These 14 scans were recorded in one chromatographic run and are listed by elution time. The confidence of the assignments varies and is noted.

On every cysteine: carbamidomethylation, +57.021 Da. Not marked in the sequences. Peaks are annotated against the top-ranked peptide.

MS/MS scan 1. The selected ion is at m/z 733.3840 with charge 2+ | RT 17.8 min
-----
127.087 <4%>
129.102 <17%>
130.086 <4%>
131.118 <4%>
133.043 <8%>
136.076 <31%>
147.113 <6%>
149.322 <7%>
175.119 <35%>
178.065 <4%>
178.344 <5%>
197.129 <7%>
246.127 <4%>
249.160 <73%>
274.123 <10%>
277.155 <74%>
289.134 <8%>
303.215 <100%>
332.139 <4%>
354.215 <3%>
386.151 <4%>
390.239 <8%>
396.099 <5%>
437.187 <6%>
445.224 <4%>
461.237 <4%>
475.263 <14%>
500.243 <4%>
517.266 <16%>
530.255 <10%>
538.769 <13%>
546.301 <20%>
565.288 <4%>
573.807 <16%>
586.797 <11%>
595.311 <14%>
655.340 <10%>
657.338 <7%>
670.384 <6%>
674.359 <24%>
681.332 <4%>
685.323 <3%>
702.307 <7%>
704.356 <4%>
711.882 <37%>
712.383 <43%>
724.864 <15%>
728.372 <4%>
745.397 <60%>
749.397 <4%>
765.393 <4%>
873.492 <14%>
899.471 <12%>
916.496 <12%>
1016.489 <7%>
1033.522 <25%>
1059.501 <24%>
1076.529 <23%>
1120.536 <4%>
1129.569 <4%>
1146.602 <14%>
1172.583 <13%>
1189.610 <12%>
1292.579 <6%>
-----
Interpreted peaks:
  175.12 y1
  303.22 y2
  475.26 y4
  546.30 y5
  674.36 y6
  745.40 y7
  916.50 y8
  1076.53 y9
  538.77 y9^2
  1189.61 y10
  595.31 y10^2
  277.16 b2
  390.24 b3
  657.34 y6-NH3
  728.37 y7-NH3
  899.47 y8-NH3
  1059.50 y9-NH3
  530.26 y9-NH3^2
  1172.58 y10-NH3
  586.80 y10-NH3^2
  249.16 a2
  724.86 parent-NH3^2
  246.13 int IC-CO
  274.12 int IC
  332.14 int CK(+43.01)
  437.19 int YIC
  445.22 int ICK(+43.01)
  133.04 immonium C(cam)
  136.08 immonium Y
Sequences that fit: {"LYICK(+43.01)AQAGDKR": 0.90}
Calculated monoisotopic mass: 1464.7507 Da
Mass error: +1.9 ppm
Bonds covered: 9 of 11
Stretches of unproven order: L1-Y2, G9-D10

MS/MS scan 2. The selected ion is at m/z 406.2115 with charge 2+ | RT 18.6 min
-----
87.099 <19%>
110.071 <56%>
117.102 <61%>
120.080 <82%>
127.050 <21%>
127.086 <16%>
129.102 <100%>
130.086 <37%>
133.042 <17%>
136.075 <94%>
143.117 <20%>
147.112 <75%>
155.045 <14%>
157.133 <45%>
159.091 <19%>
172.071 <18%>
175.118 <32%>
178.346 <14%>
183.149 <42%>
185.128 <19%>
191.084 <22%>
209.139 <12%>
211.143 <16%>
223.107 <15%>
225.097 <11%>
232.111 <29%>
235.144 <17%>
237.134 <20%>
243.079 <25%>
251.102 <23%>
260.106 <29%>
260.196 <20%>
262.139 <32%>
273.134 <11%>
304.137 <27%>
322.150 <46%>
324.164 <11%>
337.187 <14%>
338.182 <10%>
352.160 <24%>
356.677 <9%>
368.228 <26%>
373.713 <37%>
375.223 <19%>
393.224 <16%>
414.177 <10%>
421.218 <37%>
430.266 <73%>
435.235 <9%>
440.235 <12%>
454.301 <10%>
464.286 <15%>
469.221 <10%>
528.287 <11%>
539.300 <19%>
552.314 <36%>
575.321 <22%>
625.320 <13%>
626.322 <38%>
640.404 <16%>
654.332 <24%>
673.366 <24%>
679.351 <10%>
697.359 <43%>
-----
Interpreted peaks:
  368.23 y3
  552.31 y5
  356.68 y6^2
  260.11 b2
  232.11 a2
  110.07 immonium H
  133.04 immonium C(cam)
Sequences that fit: {"VCPSHVL": 0.45}

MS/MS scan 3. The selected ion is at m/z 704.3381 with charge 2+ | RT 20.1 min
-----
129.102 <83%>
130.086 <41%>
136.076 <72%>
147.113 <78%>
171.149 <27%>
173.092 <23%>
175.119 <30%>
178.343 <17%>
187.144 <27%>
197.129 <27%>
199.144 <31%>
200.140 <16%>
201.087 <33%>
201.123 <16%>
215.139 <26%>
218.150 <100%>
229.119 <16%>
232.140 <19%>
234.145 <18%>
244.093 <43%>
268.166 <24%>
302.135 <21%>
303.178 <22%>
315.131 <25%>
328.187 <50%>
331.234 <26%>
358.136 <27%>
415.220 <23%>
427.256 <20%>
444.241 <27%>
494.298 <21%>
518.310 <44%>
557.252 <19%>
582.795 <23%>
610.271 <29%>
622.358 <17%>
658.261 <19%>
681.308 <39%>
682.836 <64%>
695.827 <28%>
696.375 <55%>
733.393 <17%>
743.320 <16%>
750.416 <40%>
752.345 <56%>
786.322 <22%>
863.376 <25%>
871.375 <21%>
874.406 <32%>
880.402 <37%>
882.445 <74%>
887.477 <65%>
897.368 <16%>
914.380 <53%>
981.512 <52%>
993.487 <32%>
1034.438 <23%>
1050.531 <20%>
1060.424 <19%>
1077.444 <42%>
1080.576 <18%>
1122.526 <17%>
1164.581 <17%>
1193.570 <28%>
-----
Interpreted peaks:
  147.11 y1
  218.15 y2
  331.23 y3
  494.30 y4
  622.36 y5
  750.42 y6
  887.48 y7
  444.24 y7^2
  1050.53 y8
  1164.58 y9
  582.80 y9^2
  244.09 b2
  358.14 b3
  658.26 b5
  786.32 b6
  914.38 b7
  1077.44 b8
  129.10 y1-H2O
  130.09 y1-NH3
  200.14 y2-H2O
  201.12 y2-NH3
  733.39 y6-NH3
  695.83 parent-NH3^2
  557.25 int YHQQ
  136.08 immonium Y
Sequences that fit: {"(+43.01)-AENYHQQYLAK": 0.85}
Calculated monoisotopic mass: 1406.6579 Da
Mass error: +2.7 ppm
Bonds covered: 9 of 10
Stretches of unproven order: A1-E2

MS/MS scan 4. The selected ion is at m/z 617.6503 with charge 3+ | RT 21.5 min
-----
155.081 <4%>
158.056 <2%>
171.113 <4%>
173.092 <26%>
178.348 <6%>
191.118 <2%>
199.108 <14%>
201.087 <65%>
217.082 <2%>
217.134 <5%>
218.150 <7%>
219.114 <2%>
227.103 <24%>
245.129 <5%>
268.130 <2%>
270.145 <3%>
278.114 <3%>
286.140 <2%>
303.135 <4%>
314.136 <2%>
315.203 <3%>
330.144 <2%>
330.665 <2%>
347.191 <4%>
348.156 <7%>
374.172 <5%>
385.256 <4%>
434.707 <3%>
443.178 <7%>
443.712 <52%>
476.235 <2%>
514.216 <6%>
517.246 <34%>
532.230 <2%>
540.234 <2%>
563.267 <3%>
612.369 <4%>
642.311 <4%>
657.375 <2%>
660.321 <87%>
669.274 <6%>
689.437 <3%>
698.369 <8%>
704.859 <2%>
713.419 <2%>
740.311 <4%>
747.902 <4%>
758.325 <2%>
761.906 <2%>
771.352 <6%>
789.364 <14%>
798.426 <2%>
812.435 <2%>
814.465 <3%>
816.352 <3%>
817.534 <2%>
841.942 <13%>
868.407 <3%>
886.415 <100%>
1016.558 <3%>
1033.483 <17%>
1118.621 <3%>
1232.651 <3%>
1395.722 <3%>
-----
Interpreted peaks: none made
Sequences that fit: not identified

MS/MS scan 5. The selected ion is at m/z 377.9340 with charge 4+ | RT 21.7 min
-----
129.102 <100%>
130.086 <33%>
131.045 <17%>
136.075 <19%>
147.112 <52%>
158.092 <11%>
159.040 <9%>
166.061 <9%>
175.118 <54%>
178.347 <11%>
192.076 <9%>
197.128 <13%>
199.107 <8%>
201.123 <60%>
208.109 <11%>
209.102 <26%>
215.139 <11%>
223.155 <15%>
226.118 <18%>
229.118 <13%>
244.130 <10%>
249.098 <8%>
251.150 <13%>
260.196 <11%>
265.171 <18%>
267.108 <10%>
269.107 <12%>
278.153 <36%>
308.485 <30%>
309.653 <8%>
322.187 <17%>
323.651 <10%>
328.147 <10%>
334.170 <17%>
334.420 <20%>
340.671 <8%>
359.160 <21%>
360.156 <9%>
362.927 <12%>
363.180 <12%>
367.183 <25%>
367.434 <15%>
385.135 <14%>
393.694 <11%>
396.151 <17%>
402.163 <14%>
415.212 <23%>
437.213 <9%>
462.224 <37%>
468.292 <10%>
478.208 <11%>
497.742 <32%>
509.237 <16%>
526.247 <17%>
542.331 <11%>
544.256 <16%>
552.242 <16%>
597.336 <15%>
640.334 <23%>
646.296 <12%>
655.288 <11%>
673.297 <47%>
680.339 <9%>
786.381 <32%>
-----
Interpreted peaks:
  147.11 y1
  278.15 y2
  415.21 y3
  208.11 y3^2
  544.26 y4
  673.30 y5
  786.38 y6
  393.69 y6^2
  462.22 y7^2
  308.49 y7^3
  497.74 y8^2
  159.04 b1
  402.16 b3
  129.10 y1-H2O
  130.09 y1-NH3
  526.25 y4-H2O
  655.29 y5-H2O
  328.15 y5-H2O^2
  385.14 b3-NH3
  131.05 a1
  322.19 int LAH
  396.15 int EEH
  437.21 int DLAH
  509.24 int HIEE
Sequences that fit: {"(+43.01)-DKDLAHIEEHMK": 0.85}
Calculated monoisotopic mass: 1507.7089 Da
Mass error: -1.3 ppm
Bonds covered: 10 of 11
Stretches of unproven order: K2-D3

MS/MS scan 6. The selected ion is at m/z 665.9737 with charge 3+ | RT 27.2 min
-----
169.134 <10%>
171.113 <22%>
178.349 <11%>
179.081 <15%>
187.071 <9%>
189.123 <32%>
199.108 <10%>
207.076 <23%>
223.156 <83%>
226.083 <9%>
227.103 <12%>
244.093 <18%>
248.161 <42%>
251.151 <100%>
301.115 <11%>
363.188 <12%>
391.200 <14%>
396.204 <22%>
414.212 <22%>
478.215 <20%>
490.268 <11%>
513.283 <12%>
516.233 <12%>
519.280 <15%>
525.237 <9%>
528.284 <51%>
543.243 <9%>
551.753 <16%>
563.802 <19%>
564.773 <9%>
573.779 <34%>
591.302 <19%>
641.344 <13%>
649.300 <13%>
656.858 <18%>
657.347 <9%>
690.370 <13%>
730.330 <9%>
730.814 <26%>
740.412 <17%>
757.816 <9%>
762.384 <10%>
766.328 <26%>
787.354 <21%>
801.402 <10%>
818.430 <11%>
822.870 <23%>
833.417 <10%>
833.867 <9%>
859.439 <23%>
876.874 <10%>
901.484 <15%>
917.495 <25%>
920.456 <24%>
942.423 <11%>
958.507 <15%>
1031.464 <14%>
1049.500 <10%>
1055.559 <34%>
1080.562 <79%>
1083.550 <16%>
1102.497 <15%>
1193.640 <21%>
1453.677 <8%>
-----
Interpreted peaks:
  189.12 y2
  1453.68 y13
  171.11 b2
  543.24 b5
  730.33 b13^2
  787.35 b14^2
  822.87 b15^2
  525.24 b5-H2O
Sequences that fit: {"IGENEPSEHSIHENAYGL": 0.85}
Calculated monoisotopic mass: 1994.8970 Da
Mass error: +1.1 ppm
Bonds covered: 6 of 17
Termini: one end was not made by the enzyme
Stretches of unproven order: I1-G2, E3-E5, P6-E13, G17-L18

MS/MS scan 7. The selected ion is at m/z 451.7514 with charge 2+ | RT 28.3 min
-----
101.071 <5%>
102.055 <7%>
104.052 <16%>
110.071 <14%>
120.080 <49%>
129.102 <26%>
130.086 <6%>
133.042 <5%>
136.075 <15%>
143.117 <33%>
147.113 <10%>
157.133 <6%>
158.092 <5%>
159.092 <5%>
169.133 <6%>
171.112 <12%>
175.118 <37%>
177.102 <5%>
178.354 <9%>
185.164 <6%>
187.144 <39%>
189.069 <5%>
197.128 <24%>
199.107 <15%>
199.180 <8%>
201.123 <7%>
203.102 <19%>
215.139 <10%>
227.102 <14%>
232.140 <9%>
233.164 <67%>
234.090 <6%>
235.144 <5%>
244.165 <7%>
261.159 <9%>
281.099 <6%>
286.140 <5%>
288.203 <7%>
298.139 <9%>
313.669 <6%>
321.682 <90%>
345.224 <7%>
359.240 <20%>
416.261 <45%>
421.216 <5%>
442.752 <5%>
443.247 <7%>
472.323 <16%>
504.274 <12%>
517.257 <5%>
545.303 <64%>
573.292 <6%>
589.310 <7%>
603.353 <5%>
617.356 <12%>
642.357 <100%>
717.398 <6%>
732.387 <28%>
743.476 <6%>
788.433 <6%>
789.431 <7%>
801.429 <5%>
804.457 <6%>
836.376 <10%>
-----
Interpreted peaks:
  147.11 y1
  261.16 y2
  504.27 y4
  617.36 y5
  286.14 b2
  642.36 b5
  321.68 b5^2
  130.09 y1-NH3
  129.10 a1
  442.75 parent-H2O^2
  102.06 immonium E
Sequences that fit: {"(+43.01)-IELKDNK": 0.35}

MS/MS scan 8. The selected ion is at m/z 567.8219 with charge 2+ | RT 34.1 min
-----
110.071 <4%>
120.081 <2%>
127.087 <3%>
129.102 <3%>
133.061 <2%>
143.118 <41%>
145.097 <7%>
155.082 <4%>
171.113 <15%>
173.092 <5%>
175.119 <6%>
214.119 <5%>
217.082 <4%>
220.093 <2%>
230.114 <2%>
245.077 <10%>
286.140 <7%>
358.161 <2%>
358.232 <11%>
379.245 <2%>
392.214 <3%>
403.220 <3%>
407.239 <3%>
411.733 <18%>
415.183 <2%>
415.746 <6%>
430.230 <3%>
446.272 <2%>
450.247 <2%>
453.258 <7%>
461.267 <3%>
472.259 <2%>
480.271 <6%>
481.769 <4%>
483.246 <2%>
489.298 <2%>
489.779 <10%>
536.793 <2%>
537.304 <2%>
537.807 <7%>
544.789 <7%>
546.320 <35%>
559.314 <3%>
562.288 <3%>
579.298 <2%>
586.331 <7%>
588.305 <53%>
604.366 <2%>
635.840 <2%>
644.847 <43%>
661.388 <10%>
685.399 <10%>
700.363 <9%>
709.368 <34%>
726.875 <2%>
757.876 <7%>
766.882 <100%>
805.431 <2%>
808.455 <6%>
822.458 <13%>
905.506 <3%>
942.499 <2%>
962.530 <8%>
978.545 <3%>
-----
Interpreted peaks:
  133.06 y1
  220.09 y2
  430.23 y4
  586.33 y5
  685.40 y6
  822.46 y7
  411.73 y7^2
  461.27 y8^2
  978.55 y9
  489.78 y9^2
  214.12 b2
  450.25 b4
  805.43 y7-NH3
  403.22 y7-NH3^2
  129.10 a1
  559.31 parent-NH3^2
  110.07 immonium H
Sequences that fit: {"(+43.01)-IGVHVRPLSN": 0.85}
Calculated monoisotopic mass: 1133.6305 Da
Mass error: -1.1 ppm
Bonds covered: 8 of 9
Stretches of unproven order: P7-L8

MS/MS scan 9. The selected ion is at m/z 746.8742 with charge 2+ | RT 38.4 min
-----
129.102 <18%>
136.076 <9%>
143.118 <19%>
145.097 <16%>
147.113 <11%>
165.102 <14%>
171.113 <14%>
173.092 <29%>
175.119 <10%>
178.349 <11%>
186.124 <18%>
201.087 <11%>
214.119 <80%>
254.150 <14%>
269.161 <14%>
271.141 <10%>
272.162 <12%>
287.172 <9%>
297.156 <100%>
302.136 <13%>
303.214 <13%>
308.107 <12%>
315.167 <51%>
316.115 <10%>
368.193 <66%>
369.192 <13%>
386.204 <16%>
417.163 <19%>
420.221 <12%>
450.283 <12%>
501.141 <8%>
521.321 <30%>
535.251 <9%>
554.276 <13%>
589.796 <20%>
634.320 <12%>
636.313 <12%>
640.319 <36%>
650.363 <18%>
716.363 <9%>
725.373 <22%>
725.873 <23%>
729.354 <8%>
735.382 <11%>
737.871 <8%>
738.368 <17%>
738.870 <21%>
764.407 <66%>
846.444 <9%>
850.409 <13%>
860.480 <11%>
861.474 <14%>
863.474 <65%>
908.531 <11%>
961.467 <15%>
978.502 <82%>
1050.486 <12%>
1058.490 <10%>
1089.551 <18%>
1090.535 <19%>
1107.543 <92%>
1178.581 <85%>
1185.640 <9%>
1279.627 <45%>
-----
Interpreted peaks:
  147.11 y1
  303.21 y2
  450.28 y3
  521.32 y4
  650.36 y5
  764.41 y6
  863.47 y7
  978.50 y8
  1107.54 y9
  554.28 y9^2
  1178.58 y10
  589.80 y10^2
  1279.63 y11
  640.32 y11^2
  214.12 b2
  315.17 b3
  386.20 b4
  129.10 y1-H2O
  846.44 y7-NH3
  961.47 y8-NH3
  297.16 b3-H2O
  368.19 b4-H2O
  186.12 a2
  287.17 a3
  737.87 parent-H2O^2
  738.37 parent-NH3^2
  145.10 int TA-CO
  173.09 int TA
  201.09 int AE
  302.14 int TAE
  316.12 int AED
  417.16 int TAED
  738.87 parent-NH3^2 iso1
Sequences that fit: {"(+43.01)-GLTAEDVNEAFRK": 0.90}
Calculated monoisotopic mass: 1491.7318 Da
Mass error: +1.4 ppm
Bonds covered: 11 of 12
Stretches of unproven order: G1-L2

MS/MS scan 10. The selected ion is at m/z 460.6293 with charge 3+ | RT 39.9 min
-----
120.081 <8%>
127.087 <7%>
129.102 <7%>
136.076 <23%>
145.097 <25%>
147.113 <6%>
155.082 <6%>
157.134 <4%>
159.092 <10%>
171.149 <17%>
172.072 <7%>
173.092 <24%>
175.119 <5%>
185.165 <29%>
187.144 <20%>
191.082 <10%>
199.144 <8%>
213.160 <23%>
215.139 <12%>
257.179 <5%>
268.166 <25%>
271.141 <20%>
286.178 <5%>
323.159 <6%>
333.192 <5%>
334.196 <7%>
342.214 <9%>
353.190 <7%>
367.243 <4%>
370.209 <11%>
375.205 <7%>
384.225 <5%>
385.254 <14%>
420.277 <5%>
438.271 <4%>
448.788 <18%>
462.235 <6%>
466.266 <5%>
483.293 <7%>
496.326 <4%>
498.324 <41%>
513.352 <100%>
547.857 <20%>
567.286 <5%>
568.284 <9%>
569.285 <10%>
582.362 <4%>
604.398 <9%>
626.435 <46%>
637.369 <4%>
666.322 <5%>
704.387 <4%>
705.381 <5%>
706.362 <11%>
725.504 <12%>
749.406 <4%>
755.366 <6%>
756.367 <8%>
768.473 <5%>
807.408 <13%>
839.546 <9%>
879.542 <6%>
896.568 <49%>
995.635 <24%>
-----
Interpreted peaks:
  175.12 y1
  385.25 y3
  768.47 y7
  995.64 b10
  498.32 b10^2
  367.24 y3-H2O
  582.36 y11-NH3^2
Sequences that fit: {"KATLVVGNVLPLR": 0.30}

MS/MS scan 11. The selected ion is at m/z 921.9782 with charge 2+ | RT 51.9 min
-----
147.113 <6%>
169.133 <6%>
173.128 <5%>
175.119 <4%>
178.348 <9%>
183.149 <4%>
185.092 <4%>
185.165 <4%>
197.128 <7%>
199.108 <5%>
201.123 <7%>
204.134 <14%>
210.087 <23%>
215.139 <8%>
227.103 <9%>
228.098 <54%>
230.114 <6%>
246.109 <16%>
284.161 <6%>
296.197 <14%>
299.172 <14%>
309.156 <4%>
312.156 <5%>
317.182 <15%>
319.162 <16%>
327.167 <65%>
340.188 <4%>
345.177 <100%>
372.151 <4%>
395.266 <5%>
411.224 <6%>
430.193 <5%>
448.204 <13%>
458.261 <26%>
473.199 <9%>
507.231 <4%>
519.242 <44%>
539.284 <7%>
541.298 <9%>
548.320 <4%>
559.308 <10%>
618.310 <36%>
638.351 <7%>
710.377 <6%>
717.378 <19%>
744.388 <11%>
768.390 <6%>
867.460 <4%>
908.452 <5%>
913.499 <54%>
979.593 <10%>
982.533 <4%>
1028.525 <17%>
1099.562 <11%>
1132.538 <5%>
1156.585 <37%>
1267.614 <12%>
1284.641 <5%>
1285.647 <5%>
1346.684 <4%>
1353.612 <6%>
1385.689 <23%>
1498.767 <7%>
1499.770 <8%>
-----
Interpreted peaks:
  147.11 y1
  204.13 y2
  319.16 y3
  448.20 y4
  519.24 y5
  618.31 y6
  717.38 y7
  913.50 y9
  1028.53 y10
  1099.56 y11
  1156.59 y12
  1284.64 y13
  1385.69 y14
  1498.77 y15
  246.11 b2
  345.18 b3
  458.26 b4
  559.31 b5
  744.39 b7
  430.19 y4-H2O
  1267.61 y13-NH3
  228.10 b2-H2O
  327.17 b3-H2O
  541.30 b5-H2O
  317.18 a3
  169.13 int PV-CO
  173.13 int TV-CO
  197.13 int PV
  201.12 int TV
  215.14 int IT
  230.11 int TQ
  296.20 int PVV
  312.16 int DPV
  372.15 int QGAD
  395.27 int PVVV
  411.22 int DPVV
  1285.65 y13 iso1
  1499.77 y15 iso1
Sequences that fit: {"(+43.01)-TTVITQGADPVVVAEDGK": 0.90}
Calculated monoisotopic mass: 1841.9371 Da
Mass error: +2.6 ppm
Bonds covered: 15 of 17
Stretches of unproven order: T1-T2, P10-V11

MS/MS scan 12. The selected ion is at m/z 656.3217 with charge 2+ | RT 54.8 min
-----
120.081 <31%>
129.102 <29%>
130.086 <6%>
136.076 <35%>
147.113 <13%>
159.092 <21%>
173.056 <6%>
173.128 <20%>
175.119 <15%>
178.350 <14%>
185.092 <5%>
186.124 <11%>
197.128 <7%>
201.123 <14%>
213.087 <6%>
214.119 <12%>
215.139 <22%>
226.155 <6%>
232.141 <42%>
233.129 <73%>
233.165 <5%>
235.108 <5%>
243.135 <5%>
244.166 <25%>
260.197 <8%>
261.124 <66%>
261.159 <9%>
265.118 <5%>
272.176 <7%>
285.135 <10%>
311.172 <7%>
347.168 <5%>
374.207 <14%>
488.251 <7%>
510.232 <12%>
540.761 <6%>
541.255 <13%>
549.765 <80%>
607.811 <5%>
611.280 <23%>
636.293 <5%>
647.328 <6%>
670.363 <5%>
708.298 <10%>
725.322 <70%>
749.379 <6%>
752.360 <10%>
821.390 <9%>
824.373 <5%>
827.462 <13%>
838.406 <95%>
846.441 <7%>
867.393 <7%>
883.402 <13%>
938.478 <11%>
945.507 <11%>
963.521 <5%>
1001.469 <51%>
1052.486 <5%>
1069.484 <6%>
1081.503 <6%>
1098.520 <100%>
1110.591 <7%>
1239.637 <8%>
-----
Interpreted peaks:
  175.12 y1
  232.14 y2
  347.17 y3
  510.23 y4
  611.28 y5
  725.32 y6
  838.41 y7
  1001.47 y8
  1098.52 y9
  549.77 y9^2
  214.12 b2
  311.17 b3
  708.30 y6-NH3
  1081.50 y9-NH3
  540.76 y9-H2O^2
  541.26 y9-NH3^2
  186.12 a2
  173.06 int DG
  233.13 int PY-CO
  261.12 int PY
  265.12 int TY
  374.21 int IPY
  488.25 int PYLN
  752.36 int PYLNTY
  136.08 immonium Y
Sequences that fit: {"(+43.01)-GIPYLNTYDGR": 0.85}
Calculated monoisotopic mass: 1310.6255 Da
Mass error: +2.5 ppm
Bonds covered: 9 of 10
Stretches of unproven order: G1-I2

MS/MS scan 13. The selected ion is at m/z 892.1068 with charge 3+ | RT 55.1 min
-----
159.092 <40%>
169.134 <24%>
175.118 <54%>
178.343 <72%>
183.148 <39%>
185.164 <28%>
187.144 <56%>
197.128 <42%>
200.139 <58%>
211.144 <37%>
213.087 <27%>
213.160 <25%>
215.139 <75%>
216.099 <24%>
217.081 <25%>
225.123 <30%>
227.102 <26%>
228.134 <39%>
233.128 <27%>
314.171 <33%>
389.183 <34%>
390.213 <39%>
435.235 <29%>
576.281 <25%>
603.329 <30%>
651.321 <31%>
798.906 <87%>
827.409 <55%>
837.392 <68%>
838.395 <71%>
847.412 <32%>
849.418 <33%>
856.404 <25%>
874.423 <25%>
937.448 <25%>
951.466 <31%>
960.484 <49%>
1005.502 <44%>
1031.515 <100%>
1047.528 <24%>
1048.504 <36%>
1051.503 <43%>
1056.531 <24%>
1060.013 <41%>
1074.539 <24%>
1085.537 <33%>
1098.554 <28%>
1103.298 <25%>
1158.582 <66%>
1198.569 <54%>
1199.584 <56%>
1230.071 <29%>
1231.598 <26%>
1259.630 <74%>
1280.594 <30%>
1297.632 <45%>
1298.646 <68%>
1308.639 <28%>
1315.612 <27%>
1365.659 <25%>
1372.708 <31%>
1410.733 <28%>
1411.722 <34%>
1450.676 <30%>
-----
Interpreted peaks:
  847.41 y7
  960.48 y8
  1031.52 y9
  1308.64 y11
  390.21 b3
  603.33 b5
  951.47 b8
  1047.53 b9-NH3
Sequences that fit: {"FAK(+43.01)VNYANISTNNYALDEVEEVK": 0.35}

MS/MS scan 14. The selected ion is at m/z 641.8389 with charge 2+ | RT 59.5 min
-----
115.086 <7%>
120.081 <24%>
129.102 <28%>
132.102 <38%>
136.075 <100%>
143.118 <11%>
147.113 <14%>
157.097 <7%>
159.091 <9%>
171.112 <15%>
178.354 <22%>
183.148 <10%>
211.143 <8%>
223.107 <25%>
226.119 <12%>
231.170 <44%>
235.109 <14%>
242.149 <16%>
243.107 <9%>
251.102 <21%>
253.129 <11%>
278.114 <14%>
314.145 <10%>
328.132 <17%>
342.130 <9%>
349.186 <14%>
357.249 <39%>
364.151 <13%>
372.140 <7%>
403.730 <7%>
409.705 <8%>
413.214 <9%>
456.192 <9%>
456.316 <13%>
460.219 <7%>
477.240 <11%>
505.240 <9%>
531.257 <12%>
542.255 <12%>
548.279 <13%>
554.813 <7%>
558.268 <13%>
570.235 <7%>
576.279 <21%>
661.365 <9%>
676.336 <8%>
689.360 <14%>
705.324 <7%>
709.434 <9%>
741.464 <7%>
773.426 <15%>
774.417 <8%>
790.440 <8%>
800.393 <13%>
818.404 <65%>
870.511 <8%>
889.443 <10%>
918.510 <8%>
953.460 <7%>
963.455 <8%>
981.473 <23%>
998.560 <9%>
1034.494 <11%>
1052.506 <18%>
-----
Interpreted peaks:
  132.10 y1
  231.17 y2
  278.11 b3
  505.24 b6
  576.28 b7
  689.36 b8
  818.40 b9
  981.47 b10
  1052.51 b11
  558.27 b7-H2O
  800.39 b9-H2O
  963.46 b10-H2O
  1034.49 b11-H2O
  548.28 a7
  661.37 a8
  364.15 int EYA
  136.08 immonium Y
Sequences that fit: {"YGGVGAAIEYAVL": 0.99}
Calculated monoisotopic mass: 1281.6605 Da
Mass error: +2.1 ppm
Bonds covered: 8 of 12
Termini: one end was not made by the enzyme
Stretches of unproven order: Y1-G3, V4-A6

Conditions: Sample from Arabidopsis thaliana. Label-free proteomics of Arabidopsis seedlings overexpressing AtYchF1 or AtRPS7 in their respective knockdown mutant backgrounds. Lines expressing interaction-deficient mutant forms are included to assess the functional significance of the YchF1–RPS7 interaction, with Columbia wild type as a control. Sample conditions: material: whole seedlings; time: 11 days old. The sample was digested using trypsin. Instrument: Orbitrap Fusion Lumos (fragmentation by HCD).